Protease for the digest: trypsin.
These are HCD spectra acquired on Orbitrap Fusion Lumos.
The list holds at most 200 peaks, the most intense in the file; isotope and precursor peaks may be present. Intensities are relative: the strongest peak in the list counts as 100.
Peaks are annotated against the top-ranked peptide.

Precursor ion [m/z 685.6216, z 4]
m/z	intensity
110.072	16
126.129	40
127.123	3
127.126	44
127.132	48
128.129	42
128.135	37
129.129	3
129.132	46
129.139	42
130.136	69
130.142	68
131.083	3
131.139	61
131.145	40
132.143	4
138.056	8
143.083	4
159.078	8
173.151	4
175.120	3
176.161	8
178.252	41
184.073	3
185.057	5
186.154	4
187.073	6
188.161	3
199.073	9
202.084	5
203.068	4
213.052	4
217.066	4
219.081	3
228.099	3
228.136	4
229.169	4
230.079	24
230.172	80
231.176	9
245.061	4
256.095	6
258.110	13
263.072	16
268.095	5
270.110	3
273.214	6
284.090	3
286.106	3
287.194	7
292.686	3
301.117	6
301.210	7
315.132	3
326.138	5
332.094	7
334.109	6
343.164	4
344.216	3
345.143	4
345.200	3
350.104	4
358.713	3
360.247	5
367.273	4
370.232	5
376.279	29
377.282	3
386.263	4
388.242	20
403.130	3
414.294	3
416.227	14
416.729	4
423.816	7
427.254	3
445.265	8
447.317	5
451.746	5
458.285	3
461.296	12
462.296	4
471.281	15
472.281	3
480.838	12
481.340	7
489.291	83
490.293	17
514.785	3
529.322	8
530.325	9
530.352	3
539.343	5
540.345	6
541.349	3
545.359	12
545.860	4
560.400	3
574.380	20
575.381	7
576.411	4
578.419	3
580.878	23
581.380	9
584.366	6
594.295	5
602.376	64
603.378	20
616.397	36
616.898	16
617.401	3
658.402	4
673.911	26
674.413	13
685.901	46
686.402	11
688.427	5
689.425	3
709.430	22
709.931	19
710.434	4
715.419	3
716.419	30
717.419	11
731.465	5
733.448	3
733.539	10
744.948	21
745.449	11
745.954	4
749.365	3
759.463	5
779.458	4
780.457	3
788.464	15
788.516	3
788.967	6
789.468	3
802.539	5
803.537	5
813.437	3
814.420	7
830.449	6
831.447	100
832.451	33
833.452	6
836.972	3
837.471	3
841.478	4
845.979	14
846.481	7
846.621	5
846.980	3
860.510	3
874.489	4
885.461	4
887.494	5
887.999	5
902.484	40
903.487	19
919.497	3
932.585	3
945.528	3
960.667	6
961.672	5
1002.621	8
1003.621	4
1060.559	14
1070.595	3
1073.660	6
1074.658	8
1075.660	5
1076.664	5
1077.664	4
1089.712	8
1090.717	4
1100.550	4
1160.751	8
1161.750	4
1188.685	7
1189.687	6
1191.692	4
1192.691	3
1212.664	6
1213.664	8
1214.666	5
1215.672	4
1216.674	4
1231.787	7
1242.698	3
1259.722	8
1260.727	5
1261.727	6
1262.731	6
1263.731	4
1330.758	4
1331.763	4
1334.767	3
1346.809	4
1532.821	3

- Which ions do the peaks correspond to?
  376.279 = y1+ | 733.539 = y2+ | 367.273 = y2++ | 846.621 = y3+ | 423.816 = y3++ | 960.667 = y4+ | 480.838 = y4++ | 1089.712 = y5+ | 545.359 = y5++ | 1160.751 = y6+ | 580.878 = y6++ | 1231.787 = y7+ | 616.397 = y7++ | 1346.809 = y8+ | 673.911 = y8++ | 709.430 = y9++ | 744.948 = y10++ | 788.464 = y11++ | 845.979 = y12++ | 919.497 = y13++ | 287.194 = b1+ | 388.242 = b2+ | 489.291 = b3+ | 602.376 = b4+ | 716.419 = b5+ | 831.447 = b6+ | 902.484 = b7+ | 779.458 = y11-H2O++ | 836.972 = y12-H2O++ | 887.494 = y13-CH4SO++ | 370.232 = b2-H2O+ | 471.281 = b3-H2O+ | 584.366 = b4-H2O+ | 813.437 = b6-H2O+ | 814.420 = b6-NH3+ | 885.461 = b7-NH3+ | 1100.550 = b9-CH4SO+ | 360.247 = a2+ | 461.296 = a3+ | 574.380 = a4+ | 688.427 = a5+ | 874.489 = a7+ | 131.083 = internal-SA-CO | 143.083 = internal-AA | 159.078 = internal-SA | 185.057 = internal-DS-H2O | 187.073 = internal-DA | 202.084 = internal-ND-CO | 203.068 = internal-DS | 219.081 = internal-AM(+15.99) | 228.136 = internal-IN | 230.079 = internal-ND | 258.110 = internal-AAD | 263.072 = internal-M(+15.99)D | 301.117 = internal-NDA | 315.132 = internal-AEN | 332.094 = internal-M(+15.99)DS-H2O | 334.109 = internal-DAM(+15.99) | 343.164 = internal-IND | 345.143 = internal-DSAA | 350.104 = internal-M(+15.99)DS | 230.172 = tag ion | 126.129 = reporter | 127.123 = reporter | 127.126 = reporter | 127.132 = reporter | 128.129 = reporter | 128.135 = reporter | 129.129 = reporter | 129.132 = reporter | 129.139 = reporter | 130.136 = reporter | 130.142 = reporter | 131.139 = reporter | 131.145 = reporter | 132.143 = reporter 13C | 231.176 = tag ion 13C | 377.282 = y1+ 13C | 462.296 = a3+ 13C | 472.281 = b3-H2O+ 13C | 481.340 = y4++ 13C | 490.293 = b3+ 13C | 545.860 = y5++ 13C | 575.381 = a4+ 13C | 581.380 = y6++ 13C | 603.378 = b4+ 13C | 616.898 = y7++ 13C | 617.401 = y7++ 13C2 | 674.413 = y8++ 13C | 689.425 = a5+ 13C | 709.931 = y9++ 13C | 710.434 = y9++ 13C2 | 717.419 = b5+ 13C | 745.449 = y10++ 13C | 745.954 = y10++ 13C2 | 788.967 = y11++ 13C | 789.468 = y11++ 13C2 | 832.451 = b6+ 13C | 833.452 = b6+ 13C2 | 837.471 = y12-H2O++ 13C | 846.481 = y12++ 13C | 846.980 = y12++ 13C2 | 887.999 = y13-CH4SO++ 13C | 903.487 = b7+ 13C | 961.672 = y4+ 13C | 1090.717 = y5+ 13C | 1161.750 = y6+ 13C

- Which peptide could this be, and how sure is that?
  (+229.16)-GTTINDAM(+15.99)DSAADAAENLK(+229.16)K(+229.16)
Confidence: 0.99
Not ruled out: none close